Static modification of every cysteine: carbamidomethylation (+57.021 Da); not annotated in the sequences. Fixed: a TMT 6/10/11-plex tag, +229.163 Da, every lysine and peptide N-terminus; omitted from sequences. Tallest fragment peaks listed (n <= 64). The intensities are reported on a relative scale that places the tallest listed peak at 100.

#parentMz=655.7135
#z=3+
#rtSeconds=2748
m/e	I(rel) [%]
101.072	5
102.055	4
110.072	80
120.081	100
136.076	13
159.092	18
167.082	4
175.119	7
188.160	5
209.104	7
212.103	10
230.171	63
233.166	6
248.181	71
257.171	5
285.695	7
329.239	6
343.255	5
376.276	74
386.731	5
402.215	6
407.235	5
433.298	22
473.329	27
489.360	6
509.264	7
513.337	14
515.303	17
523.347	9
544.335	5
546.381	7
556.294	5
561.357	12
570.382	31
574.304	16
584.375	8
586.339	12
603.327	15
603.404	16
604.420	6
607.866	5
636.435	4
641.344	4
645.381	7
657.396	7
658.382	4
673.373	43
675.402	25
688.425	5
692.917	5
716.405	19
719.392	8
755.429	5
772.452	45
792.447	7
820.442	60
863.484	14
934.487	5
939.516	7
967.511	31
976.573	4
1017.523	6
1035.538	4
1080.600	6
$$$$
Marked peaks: 376.276 -> y1 +K; 433.298 -> y2 +G; 561.357 -> y3 +Q; 675.402 -> y4 +N; 772.452 -> y5 +P; 386.731 -> y5²⁺; 402.215 -> b2 +GD; 574.304 -> b4 +AT; 673.373 -> b5 +V; 820.442 -> b6 +F; 967.511 -> b7 +F; 1080.600 -> b8 +I; 544.335 -> y3-NH3; 755.429 -> y5-NH3; 556.294 -> b4-H2O; 645.381 -> a5; 792.447 -> a6; 939.516 -> a7; 212.103 -> int(PN); 101.072 -> immonium Q; 120.081 -> immonium F; 230.171 -> whole tag
Assignment: GDATVFFILPNQGK
Estimated probability: 99%
Formula: C86[13C]8H147N19[15N]2O24
Calculated mass: 1964.1137 Da
Precursor mass error: +2.5 ppm
Bond coverage: 11 of 13
Protein: Kallistatin (SERPINA4, P29622)

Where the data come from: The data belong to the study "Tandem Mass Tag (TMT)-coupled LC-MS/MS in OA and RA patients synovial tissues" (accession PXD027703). The sample comes from Homo sapiens. Quantitative proteomics comparing synovial tissue from rheumatoid arthritis and osteoarthritis patients undergoing joint replacement. Patient samples were pooled into three groups per disease, TMT-labelled, combined into one multiplex and fractionated by high pH reversed phase; each run is one fraction of the mixed sample. Sample conditions: run type: fraction series; material: synovial tissue; mixed groups: rheumatoid arthritis pools and osteoarthritis pools; extract: high pH reversed-phase peptide fraction. Digestion was done with trypsin. Fragmentation by HCD; spectra measured on Q Exactive.